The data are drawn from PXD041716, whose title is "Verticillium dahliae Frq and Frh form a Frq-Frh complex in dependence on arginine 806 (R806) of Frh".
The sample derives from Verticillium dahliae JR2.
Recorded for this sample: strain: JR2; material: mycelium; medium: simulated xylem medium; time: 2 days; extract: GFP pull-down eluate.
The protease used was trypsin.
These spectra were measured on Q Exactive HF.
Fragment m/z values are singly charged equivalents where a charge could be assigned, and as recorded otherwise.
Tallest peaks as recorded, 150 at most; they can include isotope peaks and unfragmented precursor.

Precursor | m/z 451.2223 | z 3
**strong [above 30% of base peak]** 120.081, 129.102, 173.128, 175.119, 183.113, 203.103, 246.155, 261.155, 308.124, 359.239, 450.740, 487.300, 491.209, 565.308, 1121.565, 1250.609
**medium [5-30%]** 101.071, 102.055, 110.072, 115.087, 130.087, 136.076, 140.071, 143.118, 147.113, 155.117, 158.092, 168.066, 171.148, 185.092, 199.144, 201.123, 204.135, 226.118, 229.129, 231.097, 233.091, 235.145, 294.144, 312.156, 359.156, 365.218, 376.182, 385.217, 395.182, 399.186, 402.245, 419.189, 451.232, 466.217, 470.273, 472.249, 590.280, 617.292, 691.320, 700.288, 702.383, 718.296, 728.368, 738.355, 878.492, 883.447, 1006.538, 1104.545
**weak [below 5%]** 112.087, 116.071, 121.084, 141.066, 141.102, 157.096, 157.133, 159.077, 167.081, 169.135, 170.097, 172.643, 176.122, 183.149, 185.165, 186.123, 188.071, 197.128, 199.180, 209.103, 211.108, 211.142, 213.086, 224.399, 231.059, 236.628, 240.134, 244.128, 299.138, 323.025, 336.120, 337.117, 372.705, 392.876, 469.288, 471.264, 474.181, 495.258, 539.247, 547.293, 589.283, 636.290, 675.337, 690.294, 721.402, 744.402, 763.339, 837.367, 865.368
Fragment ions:
- y1, 175.119
- y2, 246.155
- y3, 359.239
- y4, 487.300
- y6, 721.402
- y8, 1006.538
- y9, 1121.565
- y10, 1250.609
- b2, 231.097
- b6, 718.296
- b7, 865.368
- b10^2, 589.283
- y1-17, 158.092
- y2-17, 229.129
- y4-18, 469.288
- y4-17, 470.273
- y8-17^2, 495.258
- y9-17, 1104.545
- y10-17^2, 617.292
- b2-18, 213.086
- b6-18, 700.288
- a2, 203.103
- a7, 837.367
- imm(Q), 101.071
- imm(E), 102.055
- imm(R-17), 112.087
- imm(F), 120.081
- imm(F) 13C, 121.084
- y1 13C, 176.122
Top candidate: TEDRESFQLAR
Match probability: 90%
Next best: none
Modifications: none; Intensity explained: 36%; Bond coverage: 9 of 10; From protein: Cystathionine beta-synthase (BJF96_g3235, A0A444RSI8); Neutral mass: 1350.645 Da